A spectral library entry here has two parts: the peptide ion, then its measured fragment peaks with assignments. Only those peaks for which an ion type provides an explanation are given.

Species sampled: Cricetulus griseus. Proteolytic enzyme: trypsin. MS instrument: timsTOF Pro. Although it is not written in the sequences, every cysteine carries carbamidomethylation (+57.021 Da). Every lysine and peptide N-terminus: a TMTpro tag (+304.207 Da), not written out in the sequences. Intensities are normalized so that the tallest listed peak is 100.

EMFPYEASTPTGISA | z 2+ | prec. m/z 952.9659
m/z:120.082 intensity:20 annotation:immonium F
m/z:159.079 intensity:14 annotation:y2-H2O
m/z:177.087 intensity:18 annotation:y2
m/z:181.097 intensity:9 annotation:int TP-H2O
m/z:199.107 intensity:9 annotation:int TP
m/z:369.213 intensity:14 annotation:int PTGI
m/z:390.163 intensity:4 annotation:int PYE
m/z:434.251 intensity:7 annotation:b1
m/z:456.244 intensity:5 annotation:int PTGIS
m/z:461.202 intensity:5 annotation:int PYEA
m/z:527.281 intensity:4 annotation:y6-H2O
m/z:545.292 intensity:63 annotation:y6
m/z:565.299 intensity:13 annotation:b2
m/z:628.334 intensity:4 annotation:y7-H2O
m/z:646.343 intensity:6 annotation:y7
m/z:684.369 intensity:8 annotation:a3
m/z:712.365 intensity:100 annotation:b3
m/z:809.422 intensity:7 annotation:b4
m/z:972.479 intensity:38 annotation:b5
m/z:1101.538 intensity:35 annotation:b6
m/z:1172.563 intensity:19 annotation:b7
m/z:1241.595 intensity:33 annotation:b8-H2O
m/z:1259.590 intensity:5 annotation:b8
m/z:1342.629 intensity:53 annotation:b9-H2O
m/z:1360.639 intensity:4 annotation:b9
m/z:1797.863 intensity:4 annotation:b14-H2O
Assignment confidence: very strong, 99%

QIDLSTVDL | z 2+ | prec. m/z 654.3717
m/z:405.273 intensity:4 annotation:a1
m/z:433.274 intensity:25 annotation:b1
m/z:546.354 intensity:14 annotation:b2
m/z:644.353 intensity:3 annotation:b3-NH3
m/z:661.382 intensity:100 annotation:b3
m/z:774.469 intensity:26 annotation:b4
m/z:833.506 intensity:2 annotation:a5
m/z:843.487 intensity:13 annotation:b5-H2O
m/z:861.490 intensity:6 annotation:b5
m/z:934.552 intensity:4 annotation:a6
m/z:944.539 intensity:22 annotation:b6-H2O
m/z:962.551 intensity:10 annotation:b6
Assignment confidence: strong, 95%

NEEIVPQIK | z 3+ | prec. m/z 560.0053
m/z:391.261 intensity:3 annotation:a1
m/z:419.259 intensity:9 annotation:b1
m/z:451.319 intensity:25 annotation:y1
m/z:520.305 intensity:10 annotation:a2
m/z:548.300 intensity:36 annotation:b2
m/z:564.401 intensity:25 annotation:y2
m/z:649.350 intensity:18 annotation:a3
m/z:677.341 intensity:100 annotation:b3
m/z:692.466 intensity:6 annotation:y3
m/z:789.514 intensity:14 annotation:y4
m/z:790.424 intensity:23 annotation:b4
m/z:889.502 intensity:4 annotation:b5
Assignment confidence: very strong, 99%

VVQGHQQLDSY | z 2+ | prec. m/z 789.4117
m/z:110.072 intensity:70 annotation:immonium H
m/z:182.079 intensity:6 annotation:y1
m/z:404.280 intensity:8 annotation:b1
m/z:631.397 intensity:14 annotation:b3
m/z:646.359 intensity:7 annotation:b9-H2O²⁺
m/z:655.360 intensity:24 annotation:b9²⁺
m/z:688.426 intensity:16 annotation:b4
m/z:689.863 intensity:10 annotation:b10-H2O²⁺
m/z:698.871 intensity:5 annotation:b10²⁺
m/z:797.491 intensity:6 annotation:a5
m/z:825.486 intensity:7 annotation:b5
m/z:953.538 intensity:37 annotation:b6
m/z:1081.623 intensity:61 annotation:b7
m/z:1166.688 intensity:18 annotation:a8
m/z:1194.698 intensity:35 annotation:b8
m/z:1577.817 intensity:100 annotation:precursor
Assignment confidence: very strong, 98%